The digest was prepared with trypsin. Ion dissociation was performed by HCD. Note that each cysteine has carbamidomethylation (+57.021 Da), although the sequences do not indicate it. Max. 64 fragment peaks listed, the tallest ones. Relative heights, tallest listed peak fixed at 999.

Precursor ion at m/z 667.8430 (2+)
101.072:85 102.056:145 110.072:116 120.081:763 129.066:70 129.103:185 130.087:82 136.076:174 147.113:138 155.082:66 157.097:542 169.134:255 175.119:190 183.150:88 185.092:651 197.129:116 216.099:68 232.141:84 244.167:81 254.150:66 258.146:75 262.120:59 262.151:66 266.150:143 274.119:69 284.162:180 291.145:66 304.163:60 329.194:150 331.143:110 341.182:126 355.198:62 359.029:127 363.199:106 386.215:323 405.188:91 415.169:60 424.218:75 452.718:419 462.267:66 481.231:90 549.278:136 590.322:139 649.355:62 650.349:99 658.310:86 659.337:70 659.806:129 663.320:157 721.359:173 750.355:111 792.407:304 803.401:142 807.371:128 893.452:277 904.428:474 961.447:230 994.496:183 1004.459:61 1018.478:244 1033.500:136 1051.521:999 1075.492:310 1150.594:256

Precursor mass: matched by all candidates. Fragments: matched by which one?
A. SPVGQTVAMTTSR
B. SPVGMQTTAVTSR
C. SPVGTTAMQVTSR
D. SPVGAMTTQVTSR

C, sequence SPVGTTAMQVTSR. b and y ion matches: 9 for A, 10 for B, 14 for C and 12 for D.

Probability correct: 99%
Peak annotations:
- y1, 175.119
- y2, 262.151
- y3, 363.199
- y4, 462.267
- y5, 590.322
- y6, 721.359
- y7, 792.407
- y8, 893.452
- y9, 994.496
- y10, 1051.521
- y11, 1150.594
- b2, 185.092
- b3, 284.162
- b4, 341.182
- y10-H2O, 1033.500
- b3-H2O, 266.150
- b5-H2O, 424.218
- a2, 157.097
- internal PV-CO, 169.134
- internal PV, 197.129
- internal PVG, 254.150
- internal VGT, 258.146
- internal AMQ, 331.143
- internal PVGT, 355.198
- immonium Q, 101.072
Likely co-fragmented peptide: GGFGGGPGSNYGPGR, charge 2, m/z 668.81; its peaks: y2 232.141, b3 262.120, y3 329.194, y4 386.215, y5 549.278, y6 663.320, y7 750.355, y8 807.371, y9 904.428, y10 961.447, y12 1075.492